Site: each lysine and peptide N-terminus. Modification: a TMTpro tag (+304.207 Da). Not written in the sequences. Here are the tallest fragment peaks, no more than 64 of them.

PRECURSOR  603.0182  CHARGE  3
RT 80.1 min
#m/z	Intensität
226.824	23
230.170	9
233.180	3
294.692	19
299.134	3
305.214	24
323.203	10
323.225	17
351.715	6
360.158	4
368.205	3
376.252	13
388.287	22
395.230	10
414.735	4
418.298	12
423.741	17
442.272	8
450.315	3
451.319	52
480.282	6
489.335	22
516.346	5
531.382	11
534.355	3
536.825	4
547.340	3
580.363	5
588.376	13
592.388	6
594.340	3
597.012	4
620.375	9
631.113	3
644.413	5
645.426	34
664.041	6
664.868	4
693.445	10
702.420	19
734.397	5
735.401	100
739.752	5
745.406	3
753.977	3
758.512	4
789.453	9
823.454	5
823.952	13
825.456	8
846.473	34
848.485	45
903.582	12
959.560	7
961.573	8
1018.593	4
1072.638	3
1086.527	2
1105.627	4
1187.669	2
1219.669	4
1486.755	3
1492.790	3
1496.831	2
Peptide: ALMDLLGSGGHK
Estimated confidence: firm
Modified residues: only the fixed ones
Calculated monoisotopic mass: 1806.0319 Da
Precursor error: +0.5 ppm
Matched intensity: 63%
Bonds covered: 11 of 11
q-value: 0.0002
From protein: UDP-glucose 4-epimerase (capE, Q6MME2)
Protein positions: 240-251
Observed mass: 1806.033 Da
Peak labels: 451.319: y1, 588.376: y2, 294.692: y2²⁺, 323.203: y3²⁺, 702.420: y4, 351.715: y4²⁺, 789.453: y5, 395.230: y5²⁺, 846.473: y6, 423.741: y6²⁺, 959.560: y7, 480.282: y7²⁺, 1072.638: y8, 536.825: y8²⁺, 1187.669: y9, 594.340: y9²⁺, 376.252: b1, 489.335: b2, 620.375: b3, 735.401: b4, 848.485: b5, 961.573: b6, 1018.593: b7, 1105.627: b8, 1219.669: b10, 414.735: y6-H2O²⁺, 597.012: p-H2O³⁺, 360.158: LMD internal, 305.214: tag ion

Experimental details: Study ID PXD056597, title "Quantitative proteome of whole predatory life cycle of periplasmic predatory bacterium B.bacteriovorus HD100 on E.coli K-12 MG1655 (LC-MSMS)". Organism of origin: Bdellovibrio bacteriovorus HD100. Experimental condition: strain: HD100 and K-12 MG1655; material: cell pellet; genotype: wild type; medium: Ca/HEPES buffer. Digested with trypsin. MS/MS acquired on Orbitrap Fusion Lumos.